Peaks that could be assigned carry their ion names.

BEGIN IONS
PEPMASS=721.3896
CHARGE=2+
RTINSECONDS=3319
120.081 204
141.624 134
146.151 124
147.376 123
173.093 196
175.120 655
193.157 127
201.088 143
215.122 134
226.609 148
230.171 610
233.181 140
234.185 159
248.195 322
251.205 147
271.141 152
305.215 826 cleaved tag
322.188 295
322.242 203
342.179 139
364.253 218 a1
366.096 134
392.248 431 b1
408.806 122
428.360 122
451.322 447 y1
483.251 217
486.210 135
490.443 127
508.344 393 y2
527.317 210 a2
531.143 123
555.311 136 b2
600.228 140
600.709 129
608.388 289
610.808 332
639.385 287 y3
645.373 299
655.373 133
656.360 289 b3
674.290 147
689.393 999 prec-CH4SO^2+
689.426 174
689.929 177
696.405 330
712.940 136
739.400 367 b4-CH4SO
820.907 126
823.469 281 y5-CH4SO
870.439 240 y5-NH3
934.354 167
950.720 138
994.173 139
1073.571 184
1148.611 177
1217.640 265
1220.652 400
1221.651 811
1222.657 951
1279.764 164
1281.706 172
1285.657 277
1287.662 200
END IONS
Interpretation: [+304.2071]-SYTM[+15.9949]MGK[+304.2071], probability 0.85 / [+304.2071]-SYTMM[+15.9949]GK[+304.2071], probability 0.15
Same sequence; the site is what is uncertain.
Calculated mass: 1440.7602 Da; Error: +3.1 ppm; Intensity explained: 31%; Cleavages seen: 6 of 6; Order taken from the database: none

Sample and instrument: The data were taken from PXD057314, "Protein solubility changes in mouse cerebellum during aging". Material from Mus musculus was analysed. Conditions of this sample: run type: fraction series; material: cerebellum; fraction: 20. Digestion protease: trypsin. Run on Orbitrap Exploris 480, fragmented with HCD.